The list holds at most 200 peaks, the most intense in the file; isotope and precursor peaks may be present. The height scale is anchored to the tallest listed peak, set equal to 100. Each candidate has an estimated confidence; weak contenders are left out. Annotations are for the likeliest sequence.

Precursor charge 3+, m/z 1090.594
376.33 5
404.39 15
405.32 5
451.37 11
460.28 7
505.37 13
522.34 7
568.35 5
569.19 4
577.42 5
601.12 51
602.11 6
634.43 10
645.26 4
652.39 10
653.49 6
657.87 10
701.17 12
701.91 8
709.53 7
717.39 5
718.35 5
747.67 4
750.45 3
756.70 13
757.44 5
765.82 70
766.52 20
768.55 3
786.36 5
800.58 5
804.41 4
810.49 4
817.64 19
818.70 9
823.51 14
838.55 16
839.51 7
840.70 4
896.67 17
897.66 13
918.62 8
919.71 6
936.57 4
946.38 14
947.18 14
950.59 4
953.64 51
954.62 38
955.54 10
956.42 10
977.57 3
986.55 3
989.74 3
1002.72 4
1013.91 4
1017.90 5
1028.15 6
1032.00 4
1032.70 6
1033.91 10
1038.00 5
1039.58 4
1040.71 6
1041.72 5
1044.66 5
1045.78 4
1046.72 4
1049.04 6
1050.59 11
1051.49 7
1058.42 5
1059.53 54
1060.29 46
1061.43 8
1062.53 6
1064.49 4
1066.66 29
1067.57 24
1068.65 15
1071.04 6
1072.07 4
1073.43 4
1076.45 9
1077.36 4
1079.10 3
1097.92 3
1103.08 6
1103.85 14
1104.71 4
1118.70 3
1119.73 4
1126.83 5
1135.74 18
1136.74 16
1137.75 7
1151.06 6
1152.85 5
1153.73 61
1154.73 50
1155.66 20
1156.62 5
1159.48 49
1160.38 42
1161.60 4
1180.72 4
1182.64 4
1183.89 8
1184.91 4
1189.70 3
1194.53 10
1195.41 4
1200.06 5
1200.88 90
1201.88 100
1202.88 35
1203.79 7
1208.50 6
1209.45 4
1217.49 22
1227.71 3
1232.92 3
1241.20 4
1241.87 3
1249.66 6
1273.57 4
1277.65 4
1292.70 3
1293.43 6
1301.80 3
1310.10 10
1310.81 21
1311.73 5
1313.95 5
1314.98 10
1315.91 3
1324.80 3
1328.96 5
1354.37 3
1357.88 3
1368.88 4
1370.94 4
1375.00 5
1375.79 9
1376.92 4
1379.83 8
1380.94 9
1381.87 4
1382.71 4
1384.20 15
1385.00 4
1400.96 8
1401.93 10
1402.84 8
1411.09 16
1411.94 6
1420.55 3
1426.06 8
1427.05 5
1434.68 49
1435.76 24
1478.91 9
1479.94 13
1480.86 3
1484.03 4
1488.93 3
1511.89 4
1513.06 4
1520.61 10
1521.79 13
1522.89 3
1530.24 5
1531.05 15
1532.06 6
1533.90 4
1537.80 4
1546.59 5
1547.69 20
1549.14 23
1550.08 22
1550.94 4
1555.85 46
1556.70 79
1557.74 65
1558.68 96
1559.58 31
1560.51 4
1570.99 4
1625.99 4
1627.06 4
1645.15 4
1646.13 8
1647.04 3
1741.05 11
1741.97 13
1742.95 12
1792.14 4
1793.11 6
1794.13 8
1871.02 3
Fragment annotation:
b1 404.39
b1 13C 405.32
y1 451.37
b2 505.37
y8 2+ 601.12
b3-H2O 634.43
b3 652.39
b4 709.53
y11 2+ 765.82
y4 817.64
y4 13C 818.70
b5 838.55
b5 13C 839.51
y13 2+ 896.67
y5 918.62
y14 2+ 946.38
b6 953.64
b6 13C 954.62
y23 3+ 956.42
y6 1032.70
y16 2+ 1059.53
b7 1066.66
b7 13C 1067.57
y7 1103.85
y7 13C 1104.71
b8-H2O 1135.74
b8-H2O 13C 1136.74
b8 1153.73
b8 13C 1154.73
y18 2+ 1159.48
y8 1200.88
y21 2+ 1310.10
y9 1313.95
b10 1379.83
y10 1400.96
b11 1478.91
b12 1625.99
b12 13C 1627.06
y12 1645.15
b13 1741.05
b13 13C 1741.97
y13 1792.14
Putative peptide: (+304.21)-VTFGEDLSPEVFDESLPANTPLRK(+304.21)
Confidence in the match: 99%
Alternatives: none found
Modified residues: a TMTpro tag on the N-terminus and a TMTpro tag on K24
Formula: C135[13C]14H235N31[15N]4O46
Calculated mass: 3268.7477 Da
Intensity explained: 36%
Bond coverage: 20 of 23
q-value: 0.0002
Organism: Homo sapiens
Neutral mass: 3268.760 Da

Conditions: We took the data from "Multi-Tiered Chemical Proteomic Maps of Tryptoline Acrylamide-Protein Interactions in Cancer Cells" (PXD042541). The sample was obtained from Homo sapiens. The sample: strain: Ramos; material: cells. Proteolysis: trypsin. MS/MS fragmentation: CID. Low-resolution MS/MS; allow 0.5 m/z on fragment masses.